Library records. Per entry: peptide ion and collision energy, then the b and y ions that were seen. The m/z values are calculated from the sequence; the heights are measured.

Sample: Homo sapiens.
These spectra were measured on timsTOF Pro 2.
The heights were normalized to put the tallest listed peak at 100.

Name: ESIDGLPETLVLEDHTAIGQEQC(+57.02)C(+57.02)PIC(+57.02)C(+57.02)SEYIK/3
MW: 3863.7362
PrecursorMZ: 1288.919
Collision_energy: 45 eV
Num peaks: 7
502.214 69 b5
615.298 36 b6
712.351 50 b7
799.365 91 y6
1072.480 64 y8
1169.533 100 y9
1268.597 54 b23 2+

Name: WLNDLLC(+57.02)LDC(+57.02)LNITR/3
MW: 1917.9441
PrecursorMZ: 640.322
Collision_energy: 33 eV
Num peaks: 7
503.294 41 y4
616.378 49 y5
642.325 100 b5
776.408 40 y6
891.435 50 y7
1004.519 66 y8
1164.550 19 y9

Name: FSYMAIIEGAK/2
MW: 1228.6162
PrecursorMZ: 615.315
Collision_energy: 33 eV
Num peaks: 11
235.108 30 b2
275.171 63 y3
398.171 54 b3
404.214 91 y4
517.298 82 y5
630.382 100 y6
701.419 74 y7
713.333 54 b6
832.460 71 y8
995.523 71 y9
1082.555 71 y10

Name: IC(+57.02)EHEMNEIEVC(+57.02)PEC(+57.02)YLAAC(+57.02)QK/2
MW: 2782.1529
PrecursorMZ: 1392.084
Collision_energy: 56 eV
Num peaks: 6
435.202 73 y3
669.266 57 b5
690.360 100 y6
800.307 76 b6
1013.454 88 y8
1384.587 20 b11

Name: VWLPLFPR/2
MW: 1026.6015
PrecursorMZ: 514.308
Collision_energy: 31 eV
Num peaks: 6
286.155 83 b2
419.240 82 y3
532.324 75 y4
629.377 100 y5
742.461 38 y6
928.540 31 y7